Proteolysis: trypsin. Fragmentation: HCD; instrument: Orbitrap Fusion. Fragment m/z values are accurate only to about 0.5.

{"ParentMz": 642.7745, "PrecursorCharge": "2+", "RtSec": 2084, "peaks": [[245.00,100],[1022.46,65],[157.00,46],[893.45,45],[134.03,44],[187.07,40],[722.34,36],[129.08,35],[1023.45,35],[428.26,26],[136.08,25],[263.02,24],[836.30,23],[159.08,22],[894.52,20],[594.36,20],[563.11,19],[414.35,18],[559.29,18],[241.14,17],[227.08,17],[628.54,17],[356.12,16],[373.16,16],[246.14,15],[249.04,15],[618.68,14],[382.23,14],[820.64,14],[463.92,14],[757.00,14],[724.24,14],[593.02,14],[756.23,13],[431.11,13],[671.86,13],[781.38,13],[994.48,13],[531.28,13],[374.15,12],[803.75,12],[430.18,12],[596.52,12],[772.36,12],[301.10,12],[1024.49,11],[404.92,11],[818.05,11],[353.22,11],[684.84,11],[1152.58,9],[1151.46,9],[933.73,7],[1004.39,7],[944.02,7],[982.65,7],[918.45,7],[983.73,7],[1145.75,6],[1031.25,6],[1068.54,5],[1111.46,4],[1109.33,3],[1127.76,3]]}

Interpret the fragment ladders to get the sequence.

The neutral mass of the precursor (m/z 642.7745, 2+) is 1283.534 Da.

y ladder, read from the C-terminal end, beginning with water plus a proton (19.018):
y1 134.03: +115.01 = D
y2 263.02: +128.99 = E
y 563.11: +300.09 = a gap that could be H + Y, or N + W
Final y -> MH+: 721.43 = a gap that this step does not resolve

b-ion ladder, read starting at the N-terminus, from a single proton (1.007):
b 428.26: +427.25 = a gap that this step does not resolve
b 559.29: +131.03 = M
b 722.34: +163.05 = Y
b 836.30: +113.96 = maybe N, or G + G
b 893.45: +57.15 = G
b 1022.46: +129.01 = E
b 1151.46: +129.00 = E
Between the last b ion and the whole peptide (MH+ - H2O): 115.07 = D

Result: [427.25]MY[113.96]GEED, incomplete where a mass is shown.

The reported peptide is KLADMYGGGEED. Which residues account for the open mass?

427.25 = KLAD (calculated 427.243)
113.96 = GG (calculated 114.043)
Peptide mass: 1283.534 Da (calculated).

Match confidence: 99%
Peak assignments:
134.03: y1
136.08: immonium Y
263.02: y2
428.26: b4
431.11: y4-H2O
531.28: a5
559.29: b5
563.11: y6
722.34: b6
836.30: b8
893.45: b9
894.52: b9 isotope
994.48: a10
1004.39: b10-H2O
1022.46: b10
1023.45: b10 isotope
1151.46: b11